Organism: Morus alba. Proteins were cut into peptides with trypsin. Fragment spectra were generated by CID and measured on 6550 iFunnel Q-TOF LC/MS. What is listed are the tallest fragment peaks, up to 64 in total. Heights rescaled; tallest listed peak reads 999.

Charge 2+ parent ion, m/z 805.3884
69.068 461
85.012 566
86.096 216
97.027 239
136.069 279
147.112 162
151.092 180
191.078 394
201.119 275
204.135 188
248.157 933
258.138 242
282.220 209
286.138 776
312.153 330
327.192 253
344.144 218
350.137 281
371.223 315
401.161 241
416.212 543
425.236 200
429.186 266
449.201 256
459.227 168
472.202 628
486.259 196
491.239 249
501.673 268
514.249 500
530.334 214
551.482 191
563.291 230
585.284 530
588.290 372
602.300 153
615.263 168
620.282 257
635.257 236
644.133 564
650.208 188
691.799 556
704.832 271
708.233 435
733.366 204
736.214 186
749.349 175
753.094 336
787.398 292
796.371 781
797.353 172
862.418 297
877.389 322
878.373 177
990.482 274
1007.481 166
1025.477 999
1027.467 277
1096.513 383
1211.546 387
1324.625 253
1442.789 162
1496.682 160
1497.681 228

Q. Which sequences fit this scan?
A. IGDLDAYEIEGGETK [99%]

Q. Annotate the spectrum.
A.
- imm(L/I), 86.10
- y1, 147.11
- y2, 248.16
- b3, 286.14
- internal DLD, 344.14
- y4-H2O, 416.21
- y5, 491.24
- b5, 514.25
- b6, 585.28
- y6, 620.28
- y7, 733.37
- precursor-H2O 2+, 796.37
- y8, 862.42
- b8, 877.39
- b9, 990.48
- y9-H2O, 1007.48
- y9, 1025.48
- y10, 1096.51
- y11, 1211.55
- y12, 1324.63
- y14, 1496.68
- y14 13C, 1497.68

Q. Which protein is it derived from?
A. ATP synthase subunit gamma, mitochondrial (L484_007110, W9RZL6, Morus notabilis), residues 235 to 249.

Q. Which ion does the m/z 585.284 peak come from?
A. For m/z 585.284, the assignment is b6: the first 6 residues (IGDLDA), charge 1+.

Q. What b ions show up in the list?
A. b3, b5, b6, b8 and b9.

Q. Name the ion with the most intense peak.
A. The annotation at m/z 1025.477 is y9, which stands for the last 9 residues (YEIEGGETK), charge 1+.